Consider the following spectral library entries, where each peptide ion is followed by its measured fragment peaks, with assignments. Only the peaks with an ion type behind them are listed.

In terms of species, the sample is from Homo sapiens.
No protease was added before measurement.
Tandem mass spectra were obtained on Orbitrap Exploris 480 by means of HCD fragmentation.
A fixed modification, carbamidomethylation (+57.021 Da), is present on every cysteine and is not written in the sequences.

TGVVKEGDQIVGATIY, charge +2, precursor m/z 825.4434
136.0757  100% (immonium Y)
159.0770  24% (b2)
182.0810  42% (y1)
212.1028  51% (int GAT-18)
230.1142  39% (int GAT)
240.1345  30% (b3-18)
258.1453  45% (b3)
295.1658  24% (y2)
457.7361  28% (b9^2+)
514.2734  33% (b10^2+)
914.4582  85% (b9)
1027.5415  81% (b10)
1126.6073  26% (b11)
1127.6075  34% (b11 isotope)
1337.7122  27% (b14-18)
Probability: 0.99

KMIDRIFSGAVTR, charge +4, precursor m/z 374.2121
120.0809  45% (immonium F)
158.0933  8% (y1-17)
175.1190  36% (y1)
188.1214  10% (y3^2+)
215.1277  29% (y4-17^2+)
259.1402  14% (y2-17)
276.1668  100% (y2)
322.6813  6% (b5^2+)
446.2719  8% (y4)
487.2693  7% (b8-18^2+)
503.2917  8% (y5)
524.7824  15% (b9^2+)
Probability: 0.99

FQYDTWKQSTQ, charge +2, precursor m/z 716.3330
120.0809  100% (immonium F)
130.0500  13% (y1-17)
136.0758  19% (immonium Y)
147.0767  25% (y1)
159.0918  8% (immonium W)
248.1250  8% (y2)
259.1080  16% (b2-17)
276.1346  45% (b2)
288.1361  3% (int TW)
315.1831  6% (int WK)
380.1466  7% (int YDT)
544.2866  3% (int TWKQ)
591.3105  17% (y5)
633.7922  3% (y10-18^2+)
777.3878  8% (y6)
878.4332  6% (y7)
993.4624  9% (y8)
1138.5150  3% (y9-18)
1139.5081  4% (y9-17)
1156.5299  13% (y9)
Probability: 0.99

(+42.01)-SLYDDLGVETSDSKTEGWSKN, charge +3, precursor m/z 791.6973
129.1024  60% (int GV-28)
136.0758  100% (immonium Y)
157.0964  8% (int GV)
201.1238  6% (int DL-28)
216.1347  17% (int SK)
225.1234  37% (b2-18)
229.1189  5% (int DL)
243.1326  10% (b2)
261.1562  11% (y2)
279.0985  8% (int YD)
286.1393  10% (int DLG)
348.1901  12% (y3)
392.1828  7% (int LYD)
394.1247  22% (int YDD)
401.1668  13% (int DDLG)
507.2054  7% (int LYDD)
591.2914  10% (y5)
670.3106  6% (y12^2+)
734.8355  6% (y13^2+)
784.3726  6% (y14^2+)
804.3718  6% (y15-17^2+)
812.8729  16% (y15^2+)
821.3802  9% (y7)
869.4197  8% (y16^2+)
926.9301  6% (y17^2+)
984.4496  11% (y18^2+)
1036.5071  9% (y9)
1057.4756  5% (y19-17^2+)
1065.9845  5% (y19^2+)
1238.5612  11% (y11)
1339.6144  12% (y12)
1468.6676  14% (y13)
Probability: 0.99